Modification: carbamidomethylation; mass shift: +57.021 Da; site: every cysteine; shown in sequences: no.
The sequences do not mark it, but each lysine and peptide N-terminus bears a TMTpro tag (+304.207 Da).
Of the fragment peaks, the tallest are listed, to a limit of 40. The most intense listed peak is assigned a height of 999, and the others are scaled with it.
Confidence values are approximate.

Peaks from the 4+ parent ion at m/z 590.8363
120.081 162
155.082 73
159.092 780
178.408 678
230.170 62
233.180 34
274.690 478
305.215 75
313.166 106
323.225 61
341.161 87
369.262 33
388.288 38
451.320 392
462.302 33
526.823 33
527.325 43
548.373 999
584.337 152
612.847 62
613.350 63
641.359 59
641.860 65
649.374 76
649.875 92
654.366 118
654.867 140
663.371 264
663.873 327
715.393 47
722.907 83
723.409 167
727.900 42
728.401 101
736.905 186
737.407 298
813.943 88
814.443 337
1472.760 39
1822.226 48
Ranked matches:
1. KWEN[+0.9840]GTFPGWPK | confident, 98%
Modifications: deamidation on N4
Formula: C94[13C]21H169N19[15N]6O27
Calculated mass: 2359.3146 Da
Matched intensity: 70%
Cleavages seen: 10 of 11
Source protein: Splicing factor 3A subunit 3 (SF3A3, Q12874)
Taxon: Homo sapiens
Neutral mass: 2359.316 Da
Ions assigned:
120.081 162 F immonium
155.082 73 int PG
159.092 780 W immonium
178.408 678 none
230.170 62 none
233.180 34 none
274.690 478 y2++
305.215 75 tag ion
313.166 106 none
323.225 61 none
341.161 87 int PGW
369.262 33 b1++
388.288 38 none
451.320 392 y1
462.302 33 b2++
526.823 33 b3++
527.325 43 b3++ isotope
548.373 999 y2
584.337 152 b4++
612.847 62 b5++
613.350 63 b5++ isotope
641.359 59 none
641.860 65 none
649.374 76 none
649.875 92 none
654.366 118 b6-H2O++
654.867 140 b6-H2O++ isotope
663.371 264 b6++
663.873 327 b6++ isotope
715.393 47 none
722.907 83 none
723.409 167 none
727.900 42 b7-H2O++
728.401 101 none
736.905 186 b7++
737.407 298 b7++ isotope
813.943 88 b9++
814.443 337 none
1472.760 39 none
1822.226 48 none

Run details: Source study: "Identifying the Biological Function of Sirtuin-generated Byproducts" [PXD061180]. The sample material stems from Homo sapiens. The study asks whether O-acetyl-ADP-ribose, a byproduct of sirtuin deacetylation, and related metabolites bind proteins. HCT116 cell lysates were treated with water or each metabolite, heated over a temperature gradient, and the soluble proteome was quantified in one TMTpro multiplex using a proteome integral solubility (PISA) assay. The runs are basic reversed-phase fractions of that single multiplex. Sample conditions: strain: HCT116; material: cell lysate; extract: soluble fraction after 48-58 °C heat gradient; multiplexed treatments: water control, O-acetyl-ADP-ribose, ADP-ribose, nicotinamide, NAD, AMP (1 mM each). Enzyme: trypsin. Measured on Orbitrap Fusion Lumos (HCD).